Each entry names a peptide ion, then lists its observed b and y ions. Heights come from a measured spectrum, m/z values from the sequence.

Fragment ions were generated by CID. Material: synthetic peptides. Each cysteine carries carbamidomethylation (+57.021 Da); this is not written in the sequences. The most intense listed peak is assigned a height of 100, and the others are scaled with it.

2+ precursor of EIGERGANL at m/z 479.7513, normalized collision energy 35
829.453=13 y8,
827.401=5 b8,
716.369=11 y7,
713.358=2 b7,
642.321=7 b6,
585.299=7 b5,
530.305=1 y5,
429.198=1 b4,
415.230=12 y8(2+),
414.204=33 b8(2+),
374.203=1 y4,
358.688=21 y7(2+),
357.182=100 b7(2+),
300.155=1 b3,
246.145=5 y2,
243.134=7 b2

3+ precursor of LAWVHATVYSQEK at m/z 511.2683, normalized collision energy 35
925.463=1 y8,
878.488=1 b8,
854.425=1 y7,
779.420=1 b7,
753.378=2 y6,
709.857=16 y12(2+),
674.338=100 y11(2+),
654.309=9 y5,
581.299=8 y10(2+),
531.764=5 y9(2+),
491.246=4 y4,
439.748=3 b8(2+),
390.214=2 b7(2+),
327.658=3 y5(2+),
185.128=6 b2

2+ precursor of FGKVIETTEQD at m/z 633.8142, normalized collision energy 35
1119.553=6 y10,
1005.525=40 b9,
934.436=6 y8,
876.483=34 b8,
835.368=14 y7,
775.435=28 b7,
722.284=40 y6,
674.387=50 b6,
593.241=42 y5,
567.295=68 b10(2+),
560.280=56 y10(2+),
545.345=100 b5,
531.769=6 y9(2+),
503.266=20 b9(2+),
492.194=16 y4,
438.745=4 b8(2+),
432.261=12 b4,
391.146=10 y3,
388.221=6 b7(2+),
333.192=8 b3,
262.103=16 y2

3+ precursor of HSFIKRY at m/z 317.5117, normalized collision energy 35
579.361=8 y4,
485.251=10 b4,
466.277=100 y3,
407.235=98 y6(2+),
385.227=48 b6(2+),
372.167=65 b3,
363.719=10 y5(2+),
338.182=45 y2,
290.184=10 y4(2+),
233.642=10 y3(2+),
225.098=43 b2,
182.081=10 y1

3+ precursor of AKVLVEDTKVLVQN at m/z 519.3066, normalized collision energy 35
712.430=100 b13(2+),
648.400=34 b12(2+),
640.403=2 b6,
598.866=17 b11(2+),
572.340=2 y5,
542.324=4 b10(2+),
511.360=2 b5,
492.790=3 b9(2+),
473.272=1 y4,
360.188=8 y3,
261.119=3 y2

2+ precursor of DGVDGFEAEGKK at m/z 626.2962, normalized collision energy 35
1105.480=12 b11,
1079.537=1 y10,
980.468=55 y9,
977.385=5 b10,
920.363=7 b9,
865.441=59 y8,
808.420=17 y7,
791.321=12 b8,
720.284=23 b7,
661.352=23 y6,
591.241=33 b6,
568.783=100 y11(2+),
553.243=12 b11(2+),
540.272=23 y10(2+),
532.309=25 y5,
490.738=36 y9(2+),
461.272=10 y4,
444.173=5 b5,
433.224=13 y8(2+),
404.714=4 y7(2+),
387.151=16 b4,
332.229=12 y3,
275.208=4 y2,
272.124=8 b3

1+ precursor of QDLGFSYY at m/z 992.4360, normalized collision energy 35
811.362=100 b7,
749.350=18 y6,
648.299=12 b6,
636.266=6 y5,
579.245=3 y4,
561.267=19 b5,
432.177=6 y3,
414.198=3 b4,
357.177=2 b3,
345.145=3 y2

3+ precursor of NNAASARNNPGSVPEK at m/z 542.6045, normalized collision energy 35
913.423=2 b9,
756.382=6 y15(2+),
740.350=3 b15(2+),
713.383=20 y7,
699.360=70 y14(2+),
685.338=3 b7,
663.842=100 y13(2+),
628.323=52 y12(2+),
627.303=2 b13(2+),
616.330=5 y6,
584.807=12 y11(2+),
577.768=1 b12(2+),
559.309=3 y5,
549.289=9 y10(2+),
534.253=9 b11(2+),
529.237=3 b6,
505.742=2 b10(2+),
472.277=4 y4,
471.238=4 y9(2+),
458.199=3 b5,
457.215=10 b9(2+),
414.217=2 y8(2+),
400.194=1 b8(2+),
373.208=4 y3,
371.167=7 b4,
357.195=15 y7(2+),
343.172=1 b7(2+),
300.130=20 b3,
229.093=13 b2

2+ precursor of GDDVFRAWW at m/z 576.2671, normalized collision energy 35
947.437=100 b8,
765.383=43 y5,
761.358=29 b7,
690.321=14 b6,
618.315=14 y4,
547.756=7 y8(2+),
474.222=21 b8(2+),
391.176=14 y2,
387.151=14 b4,
381.182=14 b7(2+),
288.083=7 b3,
205.097=21 y1